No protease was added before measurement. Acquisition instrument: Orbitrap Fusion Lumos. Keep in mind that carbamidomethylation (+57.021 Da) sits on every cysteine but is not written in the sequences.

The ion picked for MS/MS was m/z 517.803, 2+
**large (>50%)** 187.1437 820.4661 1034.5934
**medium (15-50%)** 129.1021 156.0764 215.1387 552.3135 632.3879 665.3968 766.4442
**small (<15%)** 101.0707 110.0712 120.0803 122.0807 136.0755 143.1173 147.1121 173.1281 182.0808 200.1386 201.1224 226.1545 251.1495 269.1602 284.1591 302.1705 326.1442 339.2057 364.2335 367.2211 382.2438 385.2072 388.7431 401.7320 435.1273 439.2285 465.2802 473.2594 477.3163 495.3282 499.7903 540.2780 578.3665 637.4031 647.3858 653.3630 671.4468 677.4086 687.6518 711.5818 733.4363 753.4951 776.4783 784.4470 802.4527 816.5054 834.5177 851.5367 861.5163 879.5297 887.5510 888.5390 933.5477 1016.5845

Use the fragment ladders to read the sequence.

The precursor, m/z 517.803 with charge state 2+, has neutral mass 1033.591 Da.

From the C-terminus, the y series, with water plus one proton (19.018) as its origin:
y1 156.0764: +137.0586 = H
y2 269.1602: +113.0838 = L/I
y3 382.2438: +113.0836 = L/I
y4 495.3282: +113.0844 = L/I
y5 632.3879: +137.0597 = H
y6 733.4363: +101.0484 = T
y7 820.4661: +87.0298 = S
y8 933.5477: +113.0816 = L/I
Mass difference, last y ion to MH+: 101.05 = T

b fragments, read from the N-terminus, starting with one proton (1.007):
b2 215.1387: +214.1314 = possibly L/I + T (order not shown)
b3 302.1705: +87.0318 = S
b5 540.2780: +238.1075 = possibly H + T (order not shown)
b6 653.3630: +113.0850 = L/I
b7 766.4442: +113.0812 = L/I
b8 879.5297: +113.0855 = L/I
What is left from the last b ion to MH+ less water: 137.06 = H

The assignment is TLSTHLLIH, and calculation gives its mass as 1033.592 Da. These steps cannot tell L from I.

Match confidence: high, 99%
Fragment annotation: 110.0712 is immonium H, 156.0764 is y1, 173.1281 is internal LS-CO, 187.1437 is a2, 201.1224 is internal LS, 215.1387 is b2, 251.1495 is y2-H2O, 269.1602 is y2, 284.1591 is b3-H2O, 302.1705 is b3, 326.1442 is internal STH, 364.2335 is y3-H2O, 367.2211 is y6++, 382.2438 is y3, 385.2072 is b4-H2O, 401.7320 is y7-H2O++, 439.2285 is internal LSTH, 465.2802 is internal THLL, 477.3163 is y4-H2O, 495.3282 is y4, 540.2780 is b5, 632.3879 is y5, 653.3630 is b6, 733.4363 is y6, 766.4442 is b7, 802.4527 is y7-H2O, 820.4661 is y7, 851.5367 is a8, 861.5163 is b8-H2O, 879.5297 is b8, 933.5477 is y8, 1034.5934 is precursor